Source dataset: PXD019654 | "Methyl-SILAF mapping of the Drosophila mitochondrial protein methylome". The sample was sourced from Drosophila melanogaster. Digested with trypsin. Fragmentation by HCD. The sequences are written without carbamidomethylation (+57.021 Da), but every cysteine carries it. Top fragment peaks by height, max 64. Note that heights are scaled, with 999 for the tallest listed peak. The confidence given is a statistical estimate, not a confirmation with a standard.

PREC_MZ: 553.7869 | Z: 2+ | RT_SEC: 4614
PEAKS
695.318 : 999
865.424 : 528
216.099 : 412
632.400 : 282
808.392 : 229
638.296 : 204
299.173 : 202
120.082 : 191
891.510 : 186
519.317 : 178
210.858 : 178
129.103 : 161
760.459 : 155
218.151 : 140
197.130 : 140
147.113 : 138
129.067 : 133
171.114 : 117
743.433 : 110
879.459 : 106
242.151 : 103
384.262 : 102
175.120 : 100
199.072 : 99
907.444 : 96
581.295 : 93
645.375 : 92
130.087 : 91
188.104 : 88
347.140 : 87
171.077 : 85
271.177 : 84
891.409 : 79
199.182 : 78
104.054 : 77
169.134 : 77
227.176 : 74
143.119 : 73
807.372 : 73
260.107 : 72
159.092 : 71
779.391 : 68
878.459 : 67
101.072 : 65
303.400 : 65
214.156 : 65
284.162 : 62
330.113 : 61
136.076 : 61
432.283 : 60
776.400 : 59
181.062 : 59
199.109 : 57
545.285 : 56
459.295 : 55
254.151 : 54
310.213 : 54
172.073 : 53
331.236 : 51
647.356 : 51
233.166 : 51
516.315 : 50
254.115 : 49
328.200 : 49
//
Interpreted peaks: 101.072 (a2); 104.054 (M immonium); 129.067 (b2); 175.120 (y1); 214.156 (a3); 242.151 (b3); 271.177 (a4); 299.173 (b4); 638.296 (y6); 695.318 (y7); 865.424 (y9)
Potential peptides:
  GALGLGGSTSMR	firm, 99%
Modified residues: none | Formula: C44H79N15O16S | Monoisotopic mass: 1105.5550 Da | Precursor error: +3.8 ppm | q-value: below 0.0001 | Order not fixed by the main ion series: G1-A2, G7-M11